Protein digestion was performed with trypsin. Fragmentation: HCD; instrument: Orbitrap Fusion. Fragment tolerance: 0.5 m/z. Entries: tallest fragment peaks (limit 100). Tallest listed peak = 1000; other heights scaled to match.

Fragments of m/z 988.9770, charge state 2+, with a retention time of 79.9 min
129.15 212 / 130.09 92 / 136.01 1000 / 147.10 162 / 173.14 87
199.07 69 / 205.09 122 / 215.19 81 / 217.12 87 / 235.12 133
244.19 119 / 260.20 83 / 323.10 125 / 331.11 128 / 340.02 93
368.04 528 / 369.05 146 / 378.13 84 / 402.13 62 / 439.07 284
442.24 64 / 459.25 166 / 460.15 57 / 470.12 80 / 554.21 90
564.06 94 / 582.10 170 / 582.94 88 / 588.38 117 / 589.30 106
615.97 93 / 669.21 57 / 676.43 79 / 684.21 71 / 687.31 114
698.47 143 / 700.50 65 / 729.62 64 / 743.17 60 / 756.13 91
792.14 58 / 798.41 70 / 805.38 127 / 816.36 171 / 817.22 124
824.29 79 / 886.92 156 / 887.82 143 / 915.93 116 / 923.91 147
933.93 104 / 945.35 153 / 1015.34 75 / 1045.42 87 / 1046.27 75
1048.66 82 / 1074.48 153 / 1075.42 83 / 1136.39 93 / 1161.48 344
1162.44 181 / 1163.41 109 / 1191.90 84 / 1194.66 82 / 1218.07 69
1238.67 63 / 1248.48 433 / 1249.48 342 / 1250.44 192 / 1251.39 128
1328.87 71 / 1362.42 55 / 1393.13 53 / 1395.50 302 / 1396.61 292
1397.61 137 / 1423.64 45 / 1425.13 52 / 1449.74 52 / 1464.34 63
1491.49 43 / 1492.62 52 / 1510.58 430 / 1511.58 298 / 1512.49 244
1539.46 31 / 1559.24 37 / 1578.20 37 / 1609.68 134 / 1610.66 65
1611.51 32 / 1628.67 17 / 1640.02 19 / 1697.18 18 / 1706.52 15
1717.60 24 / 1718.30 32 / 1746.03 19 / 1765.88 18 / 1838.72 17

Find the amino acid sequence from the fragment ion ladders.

The precursor is at m/z 988.9770, its charge is 2+, and its neutral mass is 1975.939 Da.

y-ion ladder, read starting at the C-terminus, from H2O plus a proton (19.018):
y1 147.10: +128.08 = K/Q
y2 260.20: +113.10 = L/I
y3 331.11: +70.91 = A
y4 459.25: +128.14 = K/Q
y5 588.38: +129.13 = E
y6 687.31: +98.93 = V
y7 816.36: +129.05 = E
y8 945.35: +128.99 = E
y9 1074.48: +129.13 = E
y10 1161.48: +87.00 = S
y11 1248.48: +87.00 = S
y12 1395.50: +147.02 = F
y13 1510.58: +115.08 = D
y14 1609.68: +99.10 = V
What remains between the final y ion and the whole peptide (MH+)? 367.27 = a gap of unknown composition

Series: b; read from: N-terminus; start: a proton (1.007):
b2 205.09: +204.08 = a gap that could be C + T, or F + G, or G + M(+15.99)
b3 368.04: +162.95 = Y
b5 582.10: +214.06 = a gap that could be D + V, or L/I + T
b ion 1717.60: +1135.50 = a gap of unknown composition
From the last b ion up to MH+ less water: 241.34 = a gap that could be K/Q + L/I

What the steps support is {204.08}YVDFSSEEEVE(K/Q)AL(K/Q); they leave the rest open. Read L as L or I.

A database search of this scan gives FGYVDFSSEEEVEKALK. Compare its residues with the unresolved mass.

FG accounts for the 204.08 gap (calc. 204.090).
The whole peptide comes to 1975.941 Da, against 1975.939 measured.

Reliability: 0.99
Explained peaks:
- imm(Y), 136.01
- b3, 368.04
- y11, 1248.48
- y13, 1510.58
- y10, 1161.48
- y11 iso1, 1249.48
- y12, 1395.50
- y13 iso1, 1511.58
- y12 iso1, 1396.61
- a4, 439.07
- y10 iso1, 1162.44
- y7, 816.36
- b5, 582.10
- y4, 459.25
- y1, 147.10
- y15 2+, 886.92
- y8, 945.35
- y9, 1074.48
- b3 iso1, 369.05
- y12 2+, 698.47
- y14, 1609.68
- y3, 331.11
- y14 2+, 805.38
- b2, 205.09
- y5, 588.38
- b16 2+ or y16 2+, 915.93
- y6, 687.31
- b5-H2O, 564.06
- a3, 340.02
- a5, 554.21
- y2, 260.20
- y9 iso1, 1075.42
- b9-NH3, 1015.34
- y7-H2O, 798.41
- y14 iso1, 1610.66
- y4-NH3, 442.24
- y4 iso1, 460.15
- y13-H2O, 1492.62
- b15, 1717.60
- b14-H2O, 1628.67